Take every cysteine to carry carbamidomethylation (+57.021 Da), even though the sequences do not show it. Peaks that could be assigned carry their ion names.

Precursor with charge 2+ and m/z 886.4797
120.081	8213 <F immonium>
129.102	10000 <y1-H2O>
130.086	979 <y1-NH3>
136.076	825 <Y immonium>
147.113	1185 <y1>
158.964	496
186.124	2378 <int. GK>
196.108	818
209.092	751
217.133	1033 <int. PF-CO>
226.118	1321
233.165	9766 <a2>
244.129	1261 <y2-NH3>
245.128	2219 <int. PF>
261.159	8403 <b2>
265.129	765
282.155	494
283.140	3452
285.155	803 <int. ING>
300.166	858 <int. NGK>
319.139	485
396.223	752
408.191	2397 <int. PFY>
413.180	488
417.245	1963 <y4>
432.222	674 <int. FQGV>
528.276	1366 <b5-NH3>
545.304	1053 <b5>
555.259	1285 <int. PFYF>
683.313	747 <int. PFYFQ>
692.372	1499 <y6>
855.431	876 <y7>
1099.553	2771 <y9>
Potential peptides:
1) FLINGKPFYFQGVNK [0.99]
Modified residues: none | Error: -0.5 ppm | Explained intensity: 86% | Bond coverage: 7 of 14 | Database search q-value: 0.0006 | Protein match: Beta-glucuronidase (Gusb, P06760) | Order not fixed by the main ion series: F1-L2, I3-G5, P7-F8, F10-Q11, G12-N14

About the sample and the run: Organism of origin: Rattus norvegicus. Conditions of this sample: method: nanoLC-MS/MS, data-dependent acquisition, label-free. Cleaved with trypsin.